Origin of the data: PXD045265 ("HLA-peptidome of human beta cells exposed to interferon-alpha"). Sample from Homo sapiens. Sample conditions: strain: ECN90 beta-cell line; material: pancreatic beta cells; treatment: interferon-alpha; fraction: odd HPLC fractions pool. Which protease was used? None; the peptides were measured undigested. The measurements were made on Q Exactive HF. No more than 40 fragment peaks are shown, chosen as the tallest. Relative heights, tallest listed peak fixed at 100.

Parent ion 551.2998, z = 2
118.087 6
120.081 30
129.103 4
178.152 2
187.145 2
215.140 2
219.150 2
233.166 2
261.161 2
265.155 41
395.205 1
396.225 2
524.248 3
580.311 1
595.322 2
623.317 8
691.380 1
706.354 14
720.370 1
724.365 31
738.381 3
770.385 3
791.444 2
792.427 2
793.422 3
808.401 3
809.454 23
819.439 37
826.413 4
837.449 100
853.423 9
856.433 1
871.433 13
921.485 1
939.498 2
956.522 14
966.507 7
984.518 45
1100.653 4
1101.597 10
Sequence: KEHEVTIFV (prob. 0.99)
Elemental formula: C51H80N12O15 | Monoisotopic mass: 1100.5866 Da | Precursor mass error: -1.4 ppm | Matched intensity: 86% | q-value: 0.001 | Source protein: ATP-citrate synthase (ACLY, P53396) | Protein positions: 369-377 | Protein's organism: Homo sapiens | Precursor neutral mass: 1100.585 Da | Residues whose order the peaks leave open: K1-H3
Fragment matches: 118.087 = y1+; 120.081 = Imm-F; 187.145 = internal-TI-CO; 215.140 = internal-TI; 233.166 = internal-IF-CO; 261.161 = internal-IF; 265.155 = y2+; 395.205 = b3+; 524.248 = b4+; 595.322 = a5+; 623.317 = b5+; 706.354 = b6-H2O+; 724.365 = b6+; 809.454 = a7+; 819.439 = b7-H2O+; 837.449 = b7+; 956.522 = a8+; 966.507 = b8-H2O+; 984.518 = b8+; 1101.597 = prec+